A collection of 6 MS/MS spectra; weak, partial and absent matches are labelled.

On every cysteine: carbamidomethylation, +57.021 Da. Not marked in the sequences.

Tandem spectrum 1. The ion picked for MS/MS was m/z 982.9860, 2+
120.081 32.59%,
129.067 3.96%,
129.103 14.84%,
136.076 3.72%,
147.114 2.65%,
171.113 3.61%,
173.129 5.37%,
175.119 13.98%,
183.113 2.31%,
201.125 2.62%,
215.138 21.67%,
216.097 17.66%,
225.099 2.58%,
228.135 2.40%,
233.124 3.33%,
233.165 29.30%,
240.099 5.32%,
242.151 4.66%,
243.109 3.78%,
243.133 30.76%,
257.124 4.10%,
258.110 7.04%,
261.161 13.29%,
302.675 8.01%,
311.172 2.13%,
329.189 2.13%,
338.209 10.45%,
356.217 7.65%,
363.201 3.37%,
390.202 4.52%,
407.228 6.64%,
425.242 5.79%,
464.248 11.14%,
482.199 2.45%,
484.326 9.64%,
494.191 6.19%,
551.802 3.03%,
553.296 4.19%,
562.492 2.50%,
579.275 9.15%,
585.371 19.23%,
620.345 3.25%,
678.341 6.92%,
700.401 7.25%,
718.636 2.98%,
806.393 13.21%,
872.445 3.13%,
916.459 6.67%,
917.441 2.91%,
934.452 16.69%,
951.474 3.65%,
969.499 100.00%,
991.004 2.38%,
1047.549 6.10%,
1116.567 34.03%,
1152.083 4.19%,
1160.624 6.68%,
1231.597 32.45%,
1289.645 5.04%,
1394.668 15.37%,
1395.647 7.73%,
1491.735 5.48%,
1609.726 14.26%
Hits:
1) QSLCRCLLQSLQDSTR [90%]
Fragment annotation:
120.081 32.59% <unknown>,
129.067 3.96% <unknown>,
129.103 14.84% <unknown>,
136.076 3.72% <unknown>,
147.114 2.65% <unknown>,
171.113 3.61% <unknown>,
173.129 5.37% <unknown>,
175.119 13.98% <y1>,
183.113 2.31% <unknown>,
201.125 2.62% <unknown>,
215.138 21.67% <unknown>,
216.097 17.66% <b2>,
225.099 2.58% <unknown>,
228.135 2.40% <unknown>,
233.124 3.33% <unknown>,
233.165 29.30% <unknown>,
240.099 5.32% <unknown>,
242.151 4.66% <unknown>,
243.109 3.78% <unknown>,
243.133 30.76% <unknown>,
257.124 4.10% <unknown>,
258.110 7.04% <unknown>,
261.161 13.29% <unknown>,
302.675 8.01% <unknown>,
311.172 2.13% <b3-H2O>,
329.189 2.13% <unknown>,
338.209 10.45% <unknown>,
356.217 7.65% <unknown>,
363.201 3.37% <y3>,
390.202 4.52% <unknown>,
407.228 6.64% <unknown>,
425.242 5.79% <unknown>,
464.248 11.14% <unknown>,
482.199 2.45% <unknown>,
484.326 9.64% <unknown>,
494.191 6.19% <unknown>,
551.802 3.03% <unknown>,
553.296 4.19% <unknown>,
562.492 2.50% <unknown>,
579.275 9.15% <unknown>,
585.371 19.23% <unknown>,
620.345 3.25% <unknown>,
678.341 6.92% <unknown>,
700.401 7.25% <unknown>,
718.636 2.98% <unknown>,
806.393 13.21% <y7>,
872.445 3.13% <unknown>,
916.459 6.67% <y8-H2O>,
917.441 2.91% <y8-NH3>,
934.452 16.69% <y8>,
951.474 3.65% <unknown>,
969.499 100.00% <unknown>,
991.004 2.38% <unknown>,
1047.549 6.10% <y9>,
1116.567 34.03% <unknown>,
1152.083 4.19% <unknown>,
1160.624 6.68% <y10>,
1231.597 32.45% <unknown>,
1289.645 5.04% <unknown>,
1394.668 15.37% <unknown>,
1395.647 7.73% <unknown>,
1491.735 5.48% <unknown>,
1609.726 14.26% <unknown>

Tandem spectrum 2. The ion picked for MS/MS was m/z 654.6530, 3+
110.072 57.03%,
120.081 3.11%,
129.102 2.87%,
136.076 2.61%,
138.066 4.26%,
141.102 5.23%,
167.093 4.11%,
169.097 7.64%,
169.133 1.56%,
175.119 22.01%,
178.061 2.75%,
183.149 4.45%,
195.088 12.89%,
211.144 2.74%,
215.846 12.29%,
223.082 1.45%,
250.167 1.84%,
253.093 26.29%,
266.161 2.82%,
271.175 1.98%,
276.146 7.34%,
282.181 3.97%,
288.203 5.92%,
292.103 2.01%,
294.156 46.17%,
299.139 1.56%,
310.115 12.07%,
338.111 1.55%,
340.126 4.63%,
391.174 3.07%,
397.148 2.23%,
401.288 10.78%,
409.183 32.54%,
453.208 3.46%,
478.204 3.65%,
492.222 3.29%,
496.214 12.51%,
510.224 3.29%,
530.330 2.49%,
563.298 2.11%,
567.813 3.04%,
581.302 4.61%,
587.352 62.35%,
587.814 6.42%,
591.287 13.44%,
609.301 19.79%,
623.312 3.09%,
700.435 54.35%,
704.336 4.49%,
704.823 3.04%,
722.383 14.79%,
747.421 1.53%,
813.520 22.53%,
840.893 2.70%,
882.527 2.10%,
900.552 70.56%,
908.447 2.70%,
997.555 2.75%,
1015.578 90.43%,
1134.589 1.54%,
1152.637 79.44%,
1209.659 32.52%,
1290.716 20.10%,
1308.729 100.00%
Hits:
1) HGVLM[Oxidation]DYTSTSSHIELR [55%]
2) something else [45%]
Fragment annotation:
110.072 57.03% <immonium H>,
120.081 3.11% <unknown>,
129.102 2.87% <unknown>,
136.076 2.61% <immonium Y>,
138.066 4.26% <unknown>,
141.102 5.23% <unknown>,
167.093 4.11% <a2>,
169.097 7.64% <unknown>,
169.133 1.56% <unknown>,
175.119 22.01% <y1>,
178.061 2.75% <unknown>,
183.149 4.45% <unknown>,
195.088 12.89% <b2>,
211.144 2.74% <unknown>,
215.846 12.29% <unknown>,
223.082 1.45% <unknown>,
250.167 1.84% <unknown>,
253.093 26.29% <unknown>,
266.161 2.82% <a3>,
271.175 1.98% <y2-NH3>,
276.146 7.34% <b3-H2O>,
282.181 3.97% <unknown>,
288.203 5.92% <y2>,
292.103 2.01% <unknown>,
294.156 46.17% <b3>,
299.139 1.56% <unknown>,
310.115 12.07% <unknown>,
338.111 1.55% <unknown>,
340.126 4.63% <unknown>,
391.174 3.07% <unknown>,
397.148 2.23% <unknown>,
401.288 10.78% <unknown>,
409.183 32.54% <unknown>,
453.208 3.46% <unknown>,
478.204 3.65% <unknown>,
492.222 3.29% <unknown>,
496.214 12.51% <unknown>,
510.224 3.29% <unknown>,
530.330 2.49% <y4>,
563.298 2.11% <unknown>,
567.813 3.04% <unknown>,
581.302 4.61% <unknown>,
587.352 62.35% <unknown>,
587.814 6.42% <unknown>,
591.287 13.44% <unknown>,
609.301 19.79% <unknown>,
623.312 3.09% <unknown>,
700.435 54.35% <unknown>,
704.336 4.49% <unknown>,
704.823 3.04% <unknown>,
722.383 14.79% <unknown>,
747.421 1.53% <unknown>,
813.520 22.53% <unknown>,
840.893 2.70% <unknown>,
882.527 2.10% <unknown>,
900.552 70.56% <unknown>,
908.447 2.70% <unknown>,
997.555 2.75% <unknown>,
1015.578 90.43% <unknown>,
1134.589 1.54% <unknown>,
1152.637 79.44% <unknown>,
1209.659 32.52% <unknown>,
1290.716 20.10% <unknown>,
1308.729 100.00% <unknown>

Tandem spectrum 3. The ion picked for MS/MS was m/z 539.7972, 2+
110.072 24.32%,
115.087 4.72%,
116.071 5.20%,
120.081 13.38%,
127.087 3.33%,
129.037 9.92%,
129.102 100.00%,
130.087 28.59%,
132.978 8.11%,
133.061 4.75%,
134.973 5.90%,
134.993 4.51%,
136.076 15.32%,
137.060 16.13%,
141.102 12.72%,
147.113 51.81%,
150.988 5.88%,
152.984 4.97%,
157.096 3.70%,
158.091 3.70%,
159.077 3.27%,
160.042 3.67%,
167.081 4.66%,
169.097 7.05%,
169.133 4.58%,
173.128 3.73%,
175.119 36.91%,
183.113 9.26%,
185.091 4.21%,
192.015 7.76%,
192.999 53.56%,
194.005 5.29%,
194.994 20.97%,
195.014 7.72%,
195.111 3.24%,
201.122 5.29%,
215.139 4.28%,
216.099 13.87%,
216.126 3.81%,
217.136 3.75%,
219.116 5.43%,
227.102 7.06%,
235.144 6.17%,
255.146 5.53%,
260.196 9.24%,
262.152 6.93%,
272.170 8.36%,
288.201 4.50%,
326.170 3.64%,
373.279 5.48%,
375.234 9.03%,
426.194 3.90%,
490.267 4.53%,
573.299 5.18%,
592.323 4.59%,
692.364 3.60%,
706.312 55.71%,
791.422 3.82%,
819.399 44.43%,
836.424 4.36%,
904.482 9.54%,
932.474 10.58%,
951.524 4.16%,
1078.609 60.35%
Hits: no peptide assigned

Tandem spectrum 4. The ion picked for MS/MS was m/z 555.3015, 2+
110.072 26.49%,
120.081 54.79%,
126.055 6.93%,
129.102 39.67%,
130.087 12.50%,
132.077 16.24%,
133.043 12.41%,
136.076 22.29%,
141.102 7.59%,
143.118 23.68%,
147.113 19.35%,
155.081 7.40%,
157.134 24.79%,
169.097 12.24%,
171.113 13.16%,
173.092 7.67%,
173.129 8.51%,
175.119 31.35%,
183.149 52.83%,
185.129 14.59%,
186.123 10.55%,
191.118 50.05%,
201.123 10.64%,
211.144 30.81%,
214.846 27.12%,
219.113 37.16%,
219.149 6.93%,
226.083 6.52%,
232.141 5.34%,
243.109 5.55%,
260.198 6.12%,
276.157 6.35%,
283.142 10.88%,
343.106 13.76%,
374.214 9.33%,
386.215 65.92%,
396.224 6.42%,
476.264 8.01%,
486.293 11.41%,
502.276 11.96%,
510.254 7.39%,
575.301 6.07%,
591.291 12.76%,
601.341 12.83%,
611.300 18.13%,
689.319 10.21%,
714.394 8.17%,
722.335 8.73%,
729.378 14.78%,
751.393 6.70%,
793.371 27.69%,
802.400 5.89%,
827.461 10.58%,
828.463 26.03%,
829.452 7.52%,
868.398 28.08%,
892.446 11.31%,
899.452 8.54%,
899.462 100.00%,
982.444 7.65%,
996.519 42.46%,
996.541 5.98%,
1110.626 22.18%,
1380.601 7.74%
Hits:
1) LPPLSTDPNR [90%]
Fragment annotation:
110.072 26.49% <unknown>,
120.081 54.79% <unknown>,
126.055 6.93% <unknown>,
129.102 39.67% <unknown>,
130.087 12.50% <unknown>,
132.077 16.24% <unknown>,
133.043 12.41% <unknown>,
136.076 22.29% <unknown>,
141.102 7.59% <unknown>,
143.118 23.68% <unknown>,
147.113 19.35% <unknown>,
155.081 7.40% <unknown>,
157.134 24.79% <unknown>,
169.097 12.24% <unknown>,
171.113 13.16% <unknown>,
173.092 7.67% <unknown>,
173.129 8.51% <unknown>,
175.119 31.35% <y1>,
183.149 52.83% <a2>,
185.129 14.59% <unknown>,
186.123 10.55% <unknown>,
191.118 50.05% <unknown>,
201.123 10.64% <unknown>,
211.144 30.81% <b2>,
214.846 27.12% <unknown>,
219.113 37.16% <unknown>,
219.149 6.93% <unknown>,
226.083 6.52% <unknown>,
232.141 5.34% <unknown>,
243.109 5.55% <unknown>,
260.198 6.12% <unknown>,
276.157 6.35% <unknown>,
283.142 10.88% <unknown>,
343.106 13.76% <unknown>,
374.214 9.33% <unknown>,
386.215 65.92% <y3>,
396.224 6.42% <unknown>,
476.264 8.01% <unknown>,
486.293 11.41% <unknown>,
502.276 11.96% <unknown>,
510.254 7.39% <unknown>,
575.301 6.07% <unknown>,
591.291 12.76% <unknown>,
601.341 12.83% <unknown>,
611.300 18.13% <int(PPLSTD)>,
689.319 10.21% <y6>,
714.394 8.17% <unknown>,
722.335 8.73% <unknown>,
729.378 14.78% <unknown>,
751.393 6.70% <unknown>,
793.371 27.69% <unknown>,
802.400 5.89% <y7>,
827.461 10.58% <unknown>,
828.463 26.03% <unknown>,
829.452 7.52% <unknown>,
868.398 28.08% <unknown>,
892.446 11.31% <unknown>,
899.452 8.54% <unknown>,
899.462 100.00% <y8>,
982.444 7.65% <unknown>,
996.519 42.46% <y9>,
996.541 5.98% <unknown>,
1110.626 22.18% <unknown>,
1380.601 7.74% <unknown>

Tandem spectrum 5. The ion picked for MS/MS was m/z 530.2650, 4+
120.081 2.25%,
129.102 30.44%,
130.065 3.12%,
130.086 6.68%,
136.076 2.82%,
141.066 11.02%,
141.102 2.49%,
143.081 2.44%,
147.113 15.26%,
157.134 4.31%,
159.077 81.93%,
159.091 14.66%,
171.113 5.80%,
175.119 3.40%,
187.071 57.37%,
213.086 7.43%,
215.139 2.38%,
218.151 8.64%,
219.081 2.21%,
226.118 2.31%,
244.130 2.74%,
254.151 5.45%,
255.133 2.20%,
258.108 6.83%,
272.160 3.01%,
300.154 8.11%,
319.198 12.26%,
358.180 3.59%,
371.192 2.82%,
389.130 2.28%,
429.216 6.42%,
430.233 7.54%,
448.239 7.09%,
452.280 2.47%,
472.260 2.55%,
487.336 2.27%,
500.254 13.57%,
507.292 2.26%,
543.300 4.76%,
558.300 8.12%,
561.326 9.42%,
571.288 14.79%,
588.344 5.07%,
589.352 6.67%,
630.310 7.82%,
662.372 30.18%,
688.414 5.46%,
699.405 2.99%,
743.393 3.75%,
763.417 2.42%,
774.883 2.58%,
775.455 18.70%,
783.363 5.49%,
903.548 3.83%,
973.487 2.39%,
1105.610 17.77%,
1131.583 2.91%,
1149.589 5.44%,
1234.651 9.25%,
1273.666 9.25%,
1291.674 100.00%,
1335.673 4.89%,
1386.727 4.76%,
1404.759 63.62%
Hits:
1) APLM[Oxidation]AAPDWEEKEM[Oxidation]ALRK [90%]
Fragment annotation:
120.081 2.25% <unknown>,
129.102 30.44% <y1-H2O>,
130.065 3.12% <unknown>,
130.086 6.68% <y1-NH3>,
136.076 2.82% <unknown>,
141.066 11.02% <unknown>,
141.102 2.49% <a2>,
143.081 2.44% <unknown>,
147.113 15.26% <y1>,
157.134 4.31% <unknown>,
159.077 81.93% <unknown>,
159.091 14.66% <immonium W>,
171.113 5.80% <unknown>,
175.119 3.40% <unknown>,
187.071 57.37% <unknown>,
213.086 7.43% <unknown>,
215.139 2.38% <unknown>,
218.151 8.64% <unknown>,
219.081 2.21% <unknown>,
226.118 2.31% <unknown>,
244.130 2.74% <unknown>,
254.151 5.45% <unknown>,
255.133 2.20% <unknown>,
258.108 6.83% <unknown>,
272.160 3.01% <unknown>,
300.154 8.11% <unknown>,
319.198 12.26% <unknown>,
358.180 3.59% <unknown>,
371.192 2.82% <unknown>,
389.130 2.28% <unknown>,
429.216 6.42% <b4>,
430.233 7.54% <unknown>,
448.239 7.09% <unknown>,
452.280 2.47% <unknown>,
472.260 2.55% <a5>,
487.336 2.27% <y4>,
500.254 13.57% <b5>,
507.292 2.26% <b6-CH4SO>,
543.300 4.76% <a6>,
558.300 8.12% <unknown>,
561.326 9.42% <unknown>,
571.288 14.79% <b6>,
588.344 5.07% <unknown>,
589.352 6.67% <unknown>,
630.310 7.82% <unknown>,
662.372 30.18% <unknown>,
688.414 5.46% <unknown>,
699.405 2.99% <unknown>,
743.393 3.75% <unknown>,
763.417 2.42% <y6>,
774.883 2.58% <unknown>,
775.455 18.70% <unknown>,
783.363 5.49% <b8>,
903.548 3.83% <unknown>,
973.487 2.39% <unknown>,
1105.610 17.77% <unknown>,
1131.583 2.91% <y9-H2O>,
1149.589 5.44% <y9>,
1234.651 9.25% <unknown>,
1273.666 9.25% <unknown>,
1291.674 100.00% <unknown>,
1335.673 4.89% <y10>,
1386.727 4.76% <unknown>,
1404.759 63.62% <unknown>

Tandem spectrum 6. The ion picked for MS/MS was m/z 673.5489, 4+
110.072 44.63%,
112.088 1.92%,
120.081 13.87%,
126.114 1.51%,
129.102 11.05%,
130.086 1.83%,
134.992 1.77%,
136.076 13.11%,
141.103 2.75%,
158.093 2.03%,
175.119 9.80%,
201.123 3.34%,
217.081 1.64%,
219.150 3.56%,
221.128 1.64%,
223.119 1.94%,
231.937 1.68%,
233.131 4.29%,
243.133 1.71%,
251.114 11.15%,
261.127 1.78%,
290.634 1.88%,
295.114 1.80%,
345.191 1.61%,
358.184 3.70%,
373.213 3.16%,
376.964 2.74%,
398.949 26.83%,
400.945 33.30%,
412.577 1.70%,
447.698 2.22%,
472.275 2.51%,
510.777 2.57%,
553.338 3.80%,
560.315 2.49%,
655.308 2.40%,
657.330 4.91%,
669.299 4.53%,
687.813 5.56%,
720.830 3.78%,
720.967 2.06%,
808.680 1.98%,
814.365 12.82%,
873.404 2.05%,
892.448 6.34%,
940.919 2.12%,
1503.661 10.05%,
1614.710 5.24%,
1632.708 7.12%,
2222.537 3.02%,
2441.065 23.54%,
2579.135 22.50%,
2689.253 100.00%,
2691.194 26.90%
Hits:
1) [Acetyl]-AHGDRMTTFEESERESEYGYVR [90%]
Fragment annotation:
110.072 44.63% <immonium H>,
112.088 1.92% <immonium R-NH3>,
120.081 13.87% <immonium F>,
126.114 1.51% <unknown>,
129.102 11.05% <unknown>,
130.086 1.83% <unknown>,
134.992 1.77% <unknown>,
136.076 13.11% <immonium Y>,
141.103 2.75% <unknown>,
158.093 2.03% <y1-NH3>,
175.119 9.80% <y1>,
201.123 3.34% <unknown>,
217.081 1.64% <unknown>,
219.150 3.56% <unknown>,
221.128 1.64% <unknown>,
223.119 1.94% <a2>,
231.937 1.68% <unknown>,
233.131 4.29% <unknown>,
243.133 1.71% <unknown>,
251.114 11.15% <b2>,
261.127 1.78% <unknown>,
290.634 1.88% <unknown>,
295.114 1.80% <unknown>,
345.191 1.61% <unknown>,
358.184 3.70% <unknown>,
373.213 3.16% <unknown>,
376.964 2.74% <unknown>,
398.949 26.83% <unknown>,
400.945 33.30% <unknown>,
412.577 1.70% <unknown>,
447.698 2.22% <b8-H2O++>,
472.275 2.51% <unknown>,
510.777 2.57% <unknown>,
553.338 3.80% <unknown>,
560.315 2.49% <unknown>,
655.308 2.40% <unknown>,
657.330 4.91% <y5>,
669.299 4.53% <precursor-NH3++++>,
687.813 5.56% <y11++>,
720.830 3.78% <unknown>,
720.967 2.06% <unknown>,
808.680 1.98% <unknown>,
814.365 12.82% <y20+++>,
873.404 2.05% <y7>,
892.448 6.34% <unknown>,
940.919 2.12% <y15++>,
1503.661 10.05% <y12>,
1614.710 5.24% <y13-H2O>,
1632.708 7.12% <y13>,
2222.537 3.02% <unknown>,
2441.065 23.54% <y20>,
2579.135 22.50% <unknown>,
2689.253 100.00% <unknown>,
2691.194 26.90% <unknown>

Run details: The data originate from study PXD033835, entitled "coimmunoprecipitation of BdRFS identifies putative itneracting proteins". Sample: Brachypodium distachyon. Proteins were cut into peptides with trypsin. Data were collected on Q Exactive HF. Multiply charged fragments may be listed at their singly charged m/z, since the data were charge-deconvoluted.